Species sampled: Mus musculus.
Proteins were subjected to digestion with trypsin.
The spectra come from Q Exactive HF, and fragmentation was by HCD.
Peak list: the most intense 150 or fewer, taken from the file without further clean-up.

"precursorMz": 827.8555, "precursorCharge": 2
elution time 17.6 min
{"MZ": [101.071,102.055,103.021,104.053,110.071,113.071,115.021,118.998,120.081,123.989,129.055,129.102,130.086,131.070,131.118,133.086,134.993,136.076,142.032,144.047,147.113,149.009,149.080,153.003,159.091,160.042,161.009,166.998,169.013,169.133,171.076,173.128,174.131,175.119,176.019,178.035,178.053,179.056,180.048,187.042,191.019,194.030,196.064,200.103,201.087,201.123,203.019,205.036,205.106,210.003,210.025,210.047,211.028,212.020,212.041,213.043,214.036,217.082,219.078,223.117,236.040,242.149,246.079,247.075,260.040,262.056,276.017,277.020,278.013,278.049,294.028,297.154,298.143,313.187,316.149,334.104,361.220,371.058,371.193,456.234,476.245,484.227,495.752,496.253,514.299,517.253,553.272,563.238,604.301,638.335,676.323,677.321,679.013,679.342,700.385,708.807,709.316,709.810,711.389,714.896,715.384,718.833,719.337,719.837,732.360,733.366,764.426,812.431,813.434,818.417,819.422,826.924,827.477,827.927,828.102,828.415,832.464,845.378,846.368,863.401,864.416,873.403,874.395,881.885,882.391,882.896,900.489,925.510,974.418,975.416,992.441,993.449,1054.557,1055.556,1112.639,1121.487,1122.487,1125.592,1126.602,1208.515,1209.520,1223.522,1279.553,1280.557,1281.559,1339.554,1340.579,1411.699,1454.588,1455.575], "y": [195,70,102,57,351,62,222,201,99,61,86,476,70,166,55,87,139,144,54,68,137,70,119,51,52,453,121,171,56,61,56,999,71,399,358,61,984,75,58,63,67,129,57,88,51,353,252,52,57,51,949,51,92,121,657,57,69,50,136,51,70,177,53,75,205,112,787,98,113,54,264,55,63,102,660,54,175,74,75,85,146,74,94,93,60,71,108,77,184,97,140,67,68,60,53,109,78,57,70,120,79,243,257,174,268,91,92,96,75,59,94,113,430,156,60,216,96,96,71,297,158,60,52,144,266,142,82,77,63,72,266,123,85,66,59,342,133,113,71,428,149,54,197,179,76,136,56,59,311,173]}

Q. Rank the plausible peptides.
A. {"TVDMSEEMQQDSVR": "99%"}

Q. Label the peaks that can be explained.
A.
- 173.128: a2+
- 316.149: b3+
- 1208.515: y10+
- 175.119: y1+
- 201.123: b2+
- 1121.487: y9+
- 1454.588: y12+
- 863.401: y7+
- 732.360: y6+
- 992.441: y8+
- 101.071: immonium Q
- 604.301: y5+
- 361.220: y3+
- 1209.520: y10+ isotope
- 476.245: y4+
- 1339.554: y11+
- 1122.487: y9+ isotope
- 993.449: y8+ isotope
- 733.366: y6+ isotope
- 975.416: y8-NH3+
- 846.368: y7-NH3+
- 174.131: a2+ isotope
- 102.055: immonium E
- 104.053: immonium M
- 334.104: int(DMS)

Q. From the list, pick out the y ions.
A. y1, y3, y4, y5, y6, y7, y8, y9, y10, y11 and y12.